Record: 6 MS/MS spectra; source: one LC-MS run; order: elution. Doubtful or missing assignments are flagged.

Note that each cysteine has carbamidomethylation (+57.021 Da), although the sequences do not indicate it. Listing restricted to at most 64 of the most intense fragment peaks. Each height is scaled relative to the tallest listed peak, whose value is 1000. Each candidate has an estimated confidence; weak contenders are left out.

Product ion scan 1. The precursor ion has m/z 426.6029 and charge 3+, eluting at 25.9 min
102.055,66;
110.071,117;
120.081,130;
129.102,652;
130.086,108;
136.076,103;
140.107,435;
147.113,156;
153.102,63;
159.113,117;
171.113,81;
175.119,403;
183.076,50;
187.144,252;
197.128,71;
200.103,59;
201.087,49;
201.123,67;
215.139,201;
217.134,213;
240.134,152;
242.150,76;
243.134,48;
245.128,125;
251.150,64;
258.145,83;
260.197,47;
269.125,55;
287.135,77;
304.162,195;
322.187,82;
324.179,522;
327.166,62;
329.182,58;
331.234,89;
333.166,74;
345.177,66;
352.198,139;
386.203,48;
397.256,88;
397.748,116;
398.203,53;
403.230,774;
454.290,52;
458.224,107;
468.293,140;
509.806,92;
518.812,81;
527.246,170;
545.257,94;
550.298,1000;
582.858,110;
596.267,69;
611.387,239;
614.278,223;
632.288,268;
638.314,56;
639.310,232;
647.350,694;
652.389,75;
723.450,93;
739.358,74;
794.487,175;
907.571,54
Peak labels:
m/z 102.055: Imm-E
m/z 110.071: Imm-H
m/z 129.102: y1-H2O
m/z 130.086: y1-NH3
m/z 147.113: y1
m/z 215.139: a2
m/z 243.134: b2
m/z 397.256: y3
m/z 397.748: y6^2+
m/z 454.290: y7^2+
m/z 582.858: y9^2+
m/z 794.487: y6
m/z 907.571: y7
Top candidate: LEKLK(+56.03)NVIHK, less likely

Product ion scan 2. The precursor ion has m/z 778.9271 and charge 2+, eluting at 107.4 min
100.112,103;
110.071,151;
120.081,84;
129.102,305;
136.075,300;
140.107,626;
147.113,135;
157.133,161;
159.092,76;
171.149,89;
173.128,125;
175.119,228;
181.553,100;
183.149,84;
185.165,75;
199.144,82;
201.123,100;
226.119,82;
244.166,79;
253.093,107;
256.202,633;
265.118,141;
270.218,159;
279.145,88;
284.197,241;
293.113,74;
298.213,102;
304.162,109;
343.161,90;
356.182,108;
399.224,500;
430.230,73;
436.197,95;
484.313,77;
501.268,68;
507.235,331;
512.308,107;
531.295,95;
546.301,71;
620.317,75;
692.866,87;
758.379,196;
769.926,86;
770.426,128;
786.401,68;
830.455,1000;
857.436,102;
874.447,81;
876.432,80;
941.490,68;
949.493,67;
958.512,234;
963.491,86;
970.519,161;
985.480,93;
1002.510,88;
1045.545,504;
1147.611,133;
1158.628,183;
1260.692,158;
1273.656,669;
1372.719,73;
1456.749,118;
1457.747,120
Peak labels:
m/z 157.133: a1
m/z 173.128: internal LS-CO
m/z 175.119: y1
m/z 201.123: internal LS
m/z 226.119: internal QP
m/z 256.202: a2
m/z 284.197: b2
m/z 298.213: internal LIA
m/z 399.224: b3
m/z 436.197: y3
m/z 484.313: a4
m/z 507.235: y4
m/z 512.308: b4
m/z 620.317: y5
m/z 769.926: prec-H2O^2+
m/z 770.426: prec-H2O^2+ iso1
m/z 830.455: y7
m/z 941.490: y8-NH3
m/z 958.512: y8
m/z 1045.545: y9
m/z 1158.628: y10
m/z 1273.656: y11
m/z 1372.719: y12
Top candidate: K(+56.03)VDLSQPLIATCR, highly likely
Calculated mass: 1555.8392 Da; Mass error: +0.3 ppm; Intensity explained: 53%; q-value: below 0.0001

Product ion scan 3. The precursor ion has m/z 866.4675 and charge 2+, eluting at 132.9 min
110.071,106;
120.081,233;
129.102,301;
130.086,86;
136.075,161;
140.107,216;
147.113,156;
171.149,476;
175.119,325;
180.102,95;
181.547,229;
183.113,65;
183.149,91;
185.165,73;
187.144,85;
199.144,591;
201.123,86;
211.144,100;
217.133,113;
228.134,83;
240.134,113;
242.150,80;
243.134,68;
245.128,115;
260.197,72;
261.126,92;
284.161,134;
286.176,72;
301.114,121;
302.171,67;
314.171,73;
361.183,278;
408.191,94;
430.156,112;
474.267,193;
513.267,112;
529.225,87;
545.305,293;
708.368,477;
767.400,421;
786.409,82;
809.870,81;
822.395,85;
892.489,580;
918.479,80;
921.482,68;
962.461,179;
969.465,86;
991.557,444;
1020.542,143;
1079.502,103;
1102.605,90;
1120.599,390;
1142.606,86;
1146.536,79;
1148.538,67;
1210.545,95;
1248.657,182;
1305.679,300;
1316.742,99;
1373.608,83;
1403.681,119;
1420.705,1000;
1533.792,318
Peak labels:
m/z 136.075: Imm-Y
m/z 171.149: a2
m/z 175.119: y1
m/z 199.144: b2
m/z 242.150: internal ALG
m/z 301.114: internal N(+0.98)GQ
m/z 361.183: y3
m/z 430.156: internal N(+0.98)GQE
m/z 474.267: y4
m/z 545.305: y5
m/z 708.368: y6
m/z 767.400: y13^2+
m/z 892.489: y7
m/z 991.557: y8
m/z 1120.599: y9
m/z 1248.657: y10
m/z 1305.679: y11
m/z 1403.681: y12-NH3
m/z 1420.705: y12
m/z 1533.792: y13
Top candidate: VVIN(+0.98)GQEVK(+56.03)YALGER, highly likely
Calculated mass: 1730.9203 Da; Mass error: +0.1 ppm; Intensity explained: 59%

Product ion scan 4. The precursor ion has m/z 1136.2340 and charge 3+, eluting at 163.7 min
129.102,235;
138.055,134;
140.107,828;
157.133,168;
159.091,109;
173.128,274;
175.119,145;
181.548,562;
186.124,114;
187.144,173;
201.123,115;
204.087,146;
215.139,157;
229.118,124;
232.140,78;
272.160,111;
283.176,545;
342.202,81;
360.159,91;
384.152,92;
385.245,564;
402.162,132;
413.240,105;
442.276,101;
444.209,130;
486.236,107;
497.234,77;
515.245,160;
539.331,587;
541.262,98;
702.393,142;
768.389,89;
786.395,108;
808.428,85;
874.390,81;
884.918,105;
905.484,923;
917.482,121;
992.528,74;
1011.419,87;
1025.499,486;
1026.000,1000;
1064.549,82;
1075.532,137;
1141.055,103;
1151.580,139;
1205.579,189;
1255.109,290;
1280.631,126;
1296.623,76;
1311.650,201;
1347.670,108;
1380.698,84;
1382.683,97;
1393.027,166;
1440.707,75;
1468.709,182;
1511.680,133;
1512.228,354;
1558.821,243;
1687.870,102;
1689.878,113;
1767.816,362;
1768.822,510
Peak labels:
m/z 173.128: a2
m/z 175.119: y1
m/z 201.123: b2
m/z 232.140: y2
m/z 283.176: internal PGK
m/z 342.202: internal IVE
m/z 360.159: internal VEM
m/z 385.245: b3
m/z 413.240: internal AIVE
m/z 442.276: y4
m/z 444.209: internal K(+56.03)SGD
m/z 486.236: internal QYPP
m/z 539.331: y5
m/z 702.393: y6
m/z 768.389: b8-H2O
m/z 786.395: b8
m/z 917.482: y8
m/z 1025.499: y18^2+
m/z 1026.000: y18^2+ iso1
m/z 1064.549: y9
m/z 1151.580: y10
m/z 1280.631: y11
m/z 1767.816: y15
m/z 1768.822: y15 iso1
Top candidate: SLK(+56.03)SGDAAIVEMVPGKPMCVESFSQYPPLGR, about even

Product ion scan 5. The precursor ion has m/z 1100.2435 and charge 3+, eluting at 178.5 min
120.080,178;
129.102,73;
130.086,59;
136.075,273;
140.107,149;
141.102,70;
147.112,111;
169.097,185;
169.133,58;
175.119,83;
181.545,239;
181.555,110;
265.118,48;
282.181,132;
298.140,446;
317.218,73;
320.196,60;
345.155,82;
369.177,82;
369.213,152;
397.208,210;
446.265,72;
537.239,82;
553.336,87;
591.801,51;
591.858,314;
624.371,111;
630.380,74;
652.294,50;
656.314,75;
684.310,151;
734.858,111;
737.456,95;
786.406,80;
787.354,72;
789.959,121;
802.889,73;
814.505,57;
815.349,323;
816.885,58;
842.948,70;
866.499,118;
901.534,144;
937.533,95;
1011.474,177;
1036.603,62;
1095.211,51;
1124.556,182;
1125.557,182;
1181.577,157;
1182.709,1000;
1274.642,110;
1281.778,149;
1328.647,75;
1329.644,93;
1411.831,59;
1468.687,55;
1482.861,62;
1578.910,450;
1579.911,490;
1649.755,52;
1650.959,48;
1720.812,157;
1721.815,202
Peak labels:
m/z 120.080: Imm-F
m/z 129.102: y1-H2O
m/z 130.086: y1-NH3
m/z 136.075: Imm-Y
m/z 141.102: internal AP-CO
m/z 147.112: y1
m/z 169.097: internal AP
m/z 265.118: internal TY
m/z 282.181: internal PK(+56.03)
m/z 298.140: internal PAE
m/z 317.218: y3
m/z 369.177: internal APAE
m/z 369.213: internal PK(+56.03)S
m/z 397.208: internal PAEV
m/z 446.265: y4
m/z 537.239: b5
m/z 553.336: internal PK(+56.03)SK(+56.03)
m/z 591.858: y10^2+
m/z 624.371: internal PK(+56.03)SK(+56.03)A
m/z 630.380: y6
m/z 656.314: b12-NH3^2+
m/z 684.310: b6
m/z 734.858: b14-H2O^2+
m/z 737.456: internal PK(+56.03)SK(+56.03)AL
m/z 787.354: a7
m/z 789.959: y14^2+
m/z 814.505: y7
m/z 815.349: b7
m/z 816.885: b15-NH3^2+
m/z 901.534: y8
m/z 1011.474: b9
m/z 1124.556: b10
m/z 1125.557: b10 iso1
m/z 1181.577: b11
m/z 1182.709: y10
m/z 1281.778: y11
m/z 1328.647: b12
m/z 1329.644: b12 iso1
m/z 1578.910: y14
m/z 1579.911: y14 iso1
m/z 1720.812: b16
m/z 1721.815: b16 iso1
Top candidate: LNDGHFMPVLGFGTYAPAEVPK(+56.03)SK(+56.03)ALEAVK, highly likely
Calculated mass: 3297.7108 Da; Mass error: -0.6 ppm; Intensity explained: 80%; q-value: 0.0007

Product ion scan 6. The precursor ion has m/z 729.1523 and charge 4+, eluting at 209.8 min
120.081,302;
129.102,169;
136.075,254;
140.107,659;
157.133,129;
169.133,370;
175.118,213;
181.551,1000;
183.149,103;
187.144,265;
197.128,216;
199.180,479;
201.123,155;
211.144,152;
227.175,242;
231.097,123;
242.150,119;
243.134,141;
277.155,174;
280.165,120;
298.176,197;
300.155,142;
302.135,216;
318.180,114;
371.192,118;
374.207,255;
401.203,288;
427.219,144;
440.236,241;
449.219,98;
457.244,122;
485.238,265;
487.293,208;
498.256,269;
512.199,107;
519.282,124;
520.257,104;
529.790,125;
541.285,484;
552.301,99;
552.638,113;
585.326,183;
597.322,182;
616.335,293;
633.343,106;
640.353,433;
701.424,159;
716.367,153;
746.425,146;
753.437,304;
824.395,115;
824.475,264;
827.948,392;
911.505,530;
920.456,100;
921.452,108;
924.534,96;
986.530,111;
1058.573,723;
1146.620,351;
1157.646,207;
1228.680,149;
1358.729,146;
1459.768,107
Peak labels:
m/z 120.081: Imm-F
m/z 175.118: y1
m/z 199.180: a2
m/z 227.175: b2
m/z 280.165: internal PVT-H2O
m/z 298.176: internal PVT
m/z 300.155: internal EAV
m/z 302.135: internal TEA
m/z 318.180: internal LGF
m/z 401.203: internal TK(+56.03)D
m/z 427.219: internal PVTE
m/z 440.236: y4
m/z 449.219: internal LGFM
m/z 498.256: internal PVTEA
m/z 520.257: internal GFMK(+56.03)
m/z 529.790: y10^2+
m/z 541.285: y5
m/z 552.301: y16^3+
m/z 552.638: y16^3+ iso1
m/z 585.326: internal K(+56.03)TK(+56.03)D
m/z 597.322: internal PVTEAV
m/z 640.353: y6
m/z 746.425: b6
m/z 753.437: y7
m/z 824.475: y8
m/z 827.948: y16^2+
m/z 911.505: y9
m/z 1058.573: y10
m/z 1146.620: b9
m/z 1157.646: y11
m/z 1228.680: y12
Top candidate: ILGFMK(+56.03)TK(+56.03)DLPVTEAVFSALVTGHAR, about even

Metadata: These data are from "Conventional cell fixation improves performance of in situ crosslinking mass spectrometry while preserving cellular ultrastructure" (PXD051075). The study covers Escherichia coli and Homo sapiens. The sample: strain: A549; material: cells; treatment: no fixation; dose: 1 mM labeling reagent; time: 30 min labeling; medium: Ham's F-12K with 10% FBS. The protease used was trypsin. Peptides were fragmented with HCD and the spectra were recorded on Orbitrap Eclipse.